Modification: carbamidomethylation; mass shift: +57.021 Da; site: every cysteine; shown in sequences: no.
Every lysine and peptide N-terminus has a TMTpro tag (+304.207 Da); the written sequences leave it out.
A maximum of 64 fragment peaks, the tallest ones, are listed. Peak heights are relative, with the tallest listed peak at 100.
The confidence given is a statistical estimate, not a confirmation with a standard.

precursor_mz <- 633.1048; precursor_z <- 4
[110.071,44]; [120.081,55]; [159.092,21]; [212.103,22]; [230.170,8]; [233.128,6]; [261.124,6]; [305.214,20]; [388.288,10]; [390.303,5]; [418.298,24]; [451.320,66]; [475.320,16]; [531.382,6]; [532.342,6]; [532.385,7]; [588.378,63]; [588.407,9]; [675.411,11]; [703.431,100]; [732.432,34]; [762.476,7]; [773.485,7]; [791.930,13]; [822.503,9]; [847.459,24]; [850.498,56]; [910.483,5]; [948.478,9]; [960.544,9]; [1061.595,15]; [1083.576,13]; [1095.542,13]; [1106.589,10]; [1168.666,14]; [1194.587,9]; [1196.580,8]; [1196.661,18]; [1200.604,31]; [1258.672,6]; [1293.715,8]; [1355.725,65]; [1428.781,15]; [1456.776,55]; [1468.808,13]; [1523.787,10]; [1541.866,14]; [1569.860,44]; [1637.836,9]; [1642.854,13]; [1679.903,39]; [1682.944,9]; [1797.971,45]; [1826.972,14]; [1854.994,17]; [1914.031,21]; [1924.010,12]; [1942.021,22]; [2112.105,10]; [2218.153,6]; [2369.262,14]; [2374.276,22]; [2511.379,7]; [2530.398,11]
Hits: unassigned

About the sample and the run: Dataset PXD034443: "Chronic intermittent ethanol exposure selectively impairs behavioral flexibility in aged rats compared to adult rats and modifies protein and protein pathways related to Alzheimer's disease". The sample originates from Rattus norvegicus. Recorded for this sample: material: hippocampus; time: young adult (8 weeks old at start); tmt mix: ethanol gavage and water gavage rats; fraction: 15. Enzyme: trypsin. Spectra from Q Exactive HF.